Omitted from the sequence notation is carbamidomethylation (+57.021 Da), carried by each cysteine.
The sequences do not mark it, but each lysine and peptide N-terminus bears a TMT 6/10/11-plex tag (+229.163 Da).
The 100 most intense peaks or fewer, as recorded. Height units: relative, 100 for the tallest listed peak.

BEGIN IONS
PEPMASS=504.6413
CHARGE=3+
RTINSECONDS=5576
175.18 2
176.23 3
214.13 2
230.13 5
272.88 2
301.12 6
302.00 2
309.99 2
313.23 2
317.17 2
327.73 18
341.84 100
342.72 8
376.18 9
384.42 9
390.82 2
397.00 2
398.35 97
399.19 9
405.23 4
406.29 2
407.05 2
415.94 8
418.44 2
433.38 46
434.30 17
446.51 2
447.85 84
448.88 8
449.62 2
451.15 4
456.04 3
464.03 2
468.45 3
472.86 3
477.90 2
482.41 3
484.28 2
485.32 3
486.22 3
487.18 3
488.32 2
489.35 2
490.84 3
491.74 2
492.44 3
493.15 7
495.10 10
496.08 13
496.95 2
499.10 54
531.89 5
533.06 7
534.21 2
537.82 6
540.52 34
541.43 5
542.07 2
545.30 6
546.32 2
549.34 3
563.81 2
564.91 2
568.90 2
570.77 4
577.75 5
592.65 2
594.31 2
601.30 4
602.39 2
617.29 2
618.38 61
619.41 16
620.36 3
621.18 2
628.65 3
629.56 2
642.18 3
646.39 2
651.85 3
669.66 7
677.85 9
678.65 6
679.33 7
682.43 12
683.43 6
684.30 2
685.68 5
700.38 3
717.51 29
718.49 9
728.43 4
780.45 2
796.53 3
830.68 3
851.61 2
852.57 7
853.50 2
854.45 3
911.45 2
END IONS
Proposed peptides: {"AFPHLVNAGK": 0.99}
Molecular formula: C65[13C]8H116N16[15N]2O16; Error: -0.3 ppm; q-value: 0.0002; Source protein: Solute carrier family 53 member 1 (XPR1, Q9UBH6); Location: 473-482; Order taken from the database: A1-P3, N7-A8
Fragment matches:
- 376.18: y1
- 433.38: y2
- 618.38: y4
- 717.51: y5
- 830.68: y6
- 415.94: y6++
- 545.30: b3
- 682.43: b4
- 341.84: b4++
- 398.35: b5++
- 447.85: b6++
- 540.52: b8++
- 496.08: b7-H2O++
- 499.10: p-H2O+++
- 434.30: y2 isotope
- 546.32: b3 isotope
- 619.41: y4 isotope
- 683.43: b4 isotope
- 718.49: y5 isotope

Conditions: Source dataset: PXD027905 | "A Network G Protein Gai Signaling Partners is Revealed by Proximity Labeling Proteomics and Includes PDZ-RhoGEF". Sample: Homo sapiens. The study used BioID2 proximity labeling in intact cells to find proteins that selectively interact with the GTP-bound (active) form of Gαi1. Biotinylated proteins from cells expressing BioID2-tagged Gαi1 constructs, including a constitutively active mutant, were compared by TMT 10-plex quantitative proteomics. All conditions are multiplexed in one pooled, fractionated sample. Proteolysis was carried out with trypsin. The instrument in this experiment was Orbitrap Fusion; ions were fragmented by CID. Low-resolution MS/MS; allow 0.5 m/z on fragment masses.